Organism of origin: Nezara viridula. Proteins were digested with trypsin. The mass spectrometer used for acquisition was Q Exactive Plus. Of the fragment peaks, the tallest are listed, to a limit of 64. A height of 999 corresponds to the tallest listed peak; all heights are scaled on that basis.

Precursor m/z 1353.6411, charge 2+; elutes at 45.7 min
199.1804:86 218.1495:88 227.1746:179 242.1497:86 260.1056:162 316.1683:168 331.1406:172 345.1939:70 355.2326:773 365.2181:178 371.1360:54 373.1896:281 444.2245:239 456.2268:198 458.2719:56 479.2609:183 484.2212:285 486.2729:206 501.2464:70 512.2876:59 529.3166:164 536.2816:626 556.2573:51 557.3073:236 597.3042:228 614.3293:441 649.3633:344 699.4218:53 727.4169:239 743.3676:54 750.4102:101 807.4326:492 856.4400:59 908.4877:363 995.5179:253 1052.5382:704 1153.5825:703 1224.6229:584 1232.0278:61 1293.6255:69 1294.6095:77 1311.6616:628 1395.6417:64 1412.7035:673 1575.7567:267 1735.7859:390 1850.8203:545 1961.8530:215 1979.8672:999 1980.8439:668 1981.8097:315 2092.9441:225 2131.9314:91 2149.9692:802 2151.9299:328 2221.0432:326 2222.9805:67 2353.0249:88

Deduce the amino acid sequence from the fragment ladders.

The neutral mass is 2705.268 Da for the 2+ precursor at m/z 1353.6411.

In the y series, reading runs from the C-terminus and begins at water plus a proton (19.018):
y2 218.1495: +199.1317 = tentatively A + K, order unknown
y3 365.2181: +147.0686 = F
y4 479.2609: +114.0428 = N
y5 536.2816: +57.0207 = G
y6 649.3633: +113.0817 = L/I
y7 750.4102: +101.0469 = T
y8 807.4326: +57.0224 = G
y9 908.4877: +101.0551 = T
y10 995.5179: +87.0302 = S
y11 1052.5382: +57.0203 = G
y12 1153.5825: +101.0443 = T
y13 1224.6229: +71.0404 = A
y14 1311.6616: +87.0387 = S
y15 1412.7035: +101.0419 = T
y16 1575.7567: +163.0532 = Y
y17 1735.7859: +160.0292 = C(+57.02)
y18 1850.8203: +115.0344 = D
y19 1979.8672: +129.0469 = E
y20 2092.9441: +113.0769 = L/I
y21 2149.9692: +57.0251 = G
Spacing between the final y ion and MH+: 556.31 = a gap (residues unknown)

b series (read from the N-terminus; start 1.007, a proton):
b2 227.1746: +226.1673 = a gap consistent with L/I + L/I
b3 355.2326: +128.0580 = Q
b4 486.2729: +131.0403 = M
b5 557.3073: +71.0344 = A
b6 614.3293: +57.0220 = G
b7 727.4169: +113.0876 = L/I
b? 1395.6417: +668.2248 = a gap (residues unknown)

These steps get as far as [gap 226.1673]QMAGLEDC(+57.02)YTSATGSTGTLGNF[gap 199.1317], leaving the gaps open. Read L as L or I.

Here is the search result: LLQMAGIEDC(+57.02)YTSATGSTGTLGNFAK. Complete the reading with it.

The gap of 226.1673 is LL, calculated 226.168.
The gap of 199.1317 is AK, calculated 199.132.
Peptide mass: 2705.268 Da (calculated).

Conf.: confident
What each peak is:
y2: 218.1495
y3: 365.2181
y4: 479.2609
y5: 536.2816
y6: 649.3633
y7: 750.4102
y8: 807.4326
y9: 908.4877
y10: 995.5179
y11: 1052.5382
y12: 1153.5825
y13: 1224.6229
y14: 1311.6616
y15: 1412.7035
y16: 1575.7567
y17: 1735.7859
y18: 1850.8203
y19: 1979.8672
y20: 2092.9441
y21: 2149.9692
b2: 227.1746
b3: 355.2326
b4: 486.2729
b5: 557.3073
b6: 614.3293
b7: 727.4169
b12: 1395.6417
y14-H2O: 1293.6255
y14-NH3: 1294.6095
y19-H2O: 1961.8530
y21-H2O: 2131.9314
y24-NH3 2+: 1232.0278
b6-NH3: 597.3042
a2: 199.1804
a5: 529.3166
a7: 699.4218
internal-LQ: 242.1497
internal-QM: 260.1056
internal-QMA: 331.1406
internal-LQM: 373.1896
internal-LQMA: 444.2245